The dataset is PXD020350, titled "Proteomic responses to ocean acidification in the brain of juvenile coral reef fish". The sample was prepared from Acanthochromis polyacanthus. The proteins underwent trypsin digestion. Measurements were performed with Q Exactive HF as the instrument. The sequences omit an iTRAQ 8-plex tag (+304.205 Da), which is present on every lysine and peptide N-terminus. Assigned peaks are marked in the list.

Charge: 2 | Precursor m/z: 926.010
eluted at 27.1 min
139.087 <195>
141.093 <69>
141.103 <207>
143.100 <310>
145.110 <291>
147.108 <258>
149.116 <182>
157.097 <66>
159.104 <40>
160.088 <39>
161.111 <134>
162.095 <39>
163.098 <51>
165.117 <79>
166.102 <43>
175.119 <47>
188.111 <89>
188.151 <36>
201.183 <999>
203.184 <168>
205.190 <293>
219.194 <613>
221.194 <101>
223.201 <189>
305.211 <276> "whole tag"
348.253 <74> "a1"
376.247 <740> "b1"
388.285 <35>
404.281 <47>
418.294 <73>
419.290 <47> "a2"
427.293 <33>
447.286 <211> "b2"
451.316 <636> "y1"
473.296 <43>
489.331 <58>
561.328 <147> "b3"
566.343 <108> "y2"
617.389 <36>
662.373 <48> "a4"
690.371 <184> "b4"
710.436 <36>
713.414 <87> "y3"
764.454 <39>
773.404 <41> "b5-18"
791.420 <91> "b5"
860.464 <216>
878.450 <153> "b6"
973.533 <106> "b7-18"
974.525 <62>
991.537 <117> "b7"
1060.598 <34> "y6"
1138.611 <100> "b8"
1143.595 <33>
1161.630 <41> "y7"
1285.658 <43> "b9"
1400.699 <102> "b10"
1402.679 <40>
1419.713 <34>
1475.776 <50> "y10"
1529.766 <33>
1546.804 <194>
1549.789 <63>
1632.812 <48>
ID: AANETSIFFDK
Estimated probability: 99%
Molecular formula: C70[13C]14H131N19[15N]2O25
Explained intensity: 38%
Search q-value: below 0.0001
Protein: G protein-coupled receptor 37 like 1 (A0A3Q1H3M8)
Residues: 404-414
Precursor neutral mass: 1850.005 Da
Residues whose order the peaks leave open: none